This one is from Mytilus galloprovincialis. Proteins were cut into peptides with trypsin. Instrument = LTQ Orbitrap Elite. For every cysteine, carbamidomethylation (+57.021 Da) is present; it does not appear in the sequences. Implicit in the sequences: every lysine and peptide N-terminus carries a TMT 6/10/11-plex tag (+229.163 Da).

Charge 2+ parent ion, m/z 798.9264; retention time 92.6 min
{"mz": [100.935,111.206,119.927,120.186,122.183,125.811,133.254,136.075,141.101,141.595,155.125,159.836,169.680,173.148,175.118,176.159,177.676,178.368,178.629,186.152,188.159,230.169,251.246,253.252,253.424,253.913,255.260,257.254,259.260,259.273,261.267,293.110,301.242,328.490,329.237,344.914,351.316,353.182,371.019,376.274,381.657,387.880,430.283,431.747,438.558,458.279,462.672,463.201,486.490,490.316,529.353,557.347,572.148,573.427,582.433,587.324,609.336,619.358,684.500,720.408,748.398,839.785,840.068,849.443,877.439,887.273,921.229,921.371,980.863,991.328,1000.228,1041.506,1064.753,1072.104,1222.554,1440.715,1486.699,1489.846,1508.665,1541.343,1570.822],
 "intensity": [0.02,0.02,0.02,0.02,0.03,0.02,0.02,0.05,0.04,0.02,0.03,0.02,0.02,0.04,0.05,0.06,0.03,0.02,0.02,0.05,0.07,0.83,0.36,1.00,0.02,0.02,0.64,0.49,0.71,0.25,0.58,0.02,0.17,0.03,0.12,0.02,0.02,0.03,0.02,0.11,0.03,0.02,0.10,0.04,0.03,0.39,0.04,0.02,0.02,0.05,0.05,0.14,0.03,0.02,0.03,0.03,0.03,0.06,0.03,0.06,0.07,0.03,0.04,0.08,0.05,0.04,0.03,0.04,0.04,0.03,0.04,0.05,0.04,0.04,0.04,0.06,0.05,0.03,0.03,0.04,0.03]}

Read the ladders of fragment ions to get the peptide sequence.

Taking the precursor at m/z 798.9264 with its charge of 2+, we get a neutral mass of 1595.838 Da.

In the y series, reading runs from the C-terminus and begins at water plus a proton (19.018):
y1 376.274: +357.256 = K(+229.16)
y2 490.316: +114.042 = N
y3 619.358: +129.042 = E
y4 748.398: +129.040 = E
y5 877.439: +129.041 = E
Gap from the last y ion to MH+: 719.41 = an unread stretch

The b ions, taken from the N-terminus, build up from a proton (1.007):
b1 329.237: +328.230 = V with the terminal +229.16
b2 458.279: +129.042 = E
b3 557.347: +99.068 = V
b4 720.408: +163.061 = Y
b5 849.443: +129.035 = E

Sequence matched: VEVYEEENK (theoretical mass 1595.845 Da).

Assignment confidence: 99%
Peak assignments:
230.169,cleaved tag
458.279,b2
301.242,a1
557.347,b3
329.237,b1
376.274,y1
430.283,a2
849.443,b5
748.398,y4
720.408,b4
619.358,y3
136.075,imm Y
877.439,y5
490.316,y2
529.353,a3